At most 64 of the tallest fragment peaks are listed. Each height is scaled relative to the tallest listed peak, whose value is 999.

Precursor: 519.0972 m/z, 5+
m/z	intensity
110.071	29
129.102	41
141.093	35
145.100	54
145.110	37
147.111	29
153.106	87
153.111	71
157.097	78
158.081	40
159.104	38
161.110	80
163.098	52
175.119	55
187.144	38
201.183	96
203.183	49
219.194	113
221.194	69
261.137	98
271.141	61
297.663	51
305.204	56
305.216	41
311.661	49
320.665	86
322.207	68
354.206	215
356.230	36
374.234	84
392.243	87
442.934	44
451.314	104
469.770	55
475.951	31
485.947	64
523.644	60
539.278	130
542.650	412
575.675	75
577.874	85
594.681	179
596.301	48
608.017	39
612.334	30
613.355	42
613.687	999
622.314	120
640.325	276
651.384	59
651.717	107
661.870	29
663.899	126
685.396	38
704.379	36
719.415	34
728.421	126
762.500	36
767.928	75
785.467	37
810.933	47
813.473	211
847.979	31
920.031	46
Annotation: 613.687 is y12+++, 542.650 is y9+++, 640.325 is b3, 813.473 is y9++, 594.681 is y11+++, 539.278 is b2, 728.421 is y7++, 663.899 is y6++, 622.314 is b3-H2O, 651.717 is y13+++ M+1, 392.243 is b1, 577.874 is y4++, 157.097 is int GV, 575.675 is y10+++, 485.947 is y7+++, 271.141 is int GGVG, 523.644 is y8+++, 651.384 is y13+++, 175.119 is y1, 920.031 is y12++, 442.934 is y6+++, 129.102 is int GV-CO, 305.216 is cleaved tag, 719.415 is y7-H2O++, 612.334 is a3
Suggested sequence: (itraq8)-SM(ox)TLGGVGLEGDDK(itraq8)K(itraq8)R
Confidence in the match: confident
PTMs: an iTRAQ 8-plex tag on the N-terminus, oxidation on M2, an iTRAQ 8-plex tag on K14 and an iTRAQ 8-plex tag on K15 | Error: -0.8 ppm | Explained intensity: 61% | Bond coverage: 12 of 15

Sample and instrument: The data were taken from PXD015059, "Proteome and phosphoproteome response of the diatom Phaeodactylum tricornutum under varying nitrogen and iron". This sample is of Phaeodactylum tricornutum origin. Trypsin digestion, iTRAQ 8-plex labelling, fractionation, IMAC phosphopeptide enrichment for phospho runs, LC-MS/MS on LTQ Orbitrap Velos or Velos Pro. MS/MS acquired on LTQ Orbitrap Velos.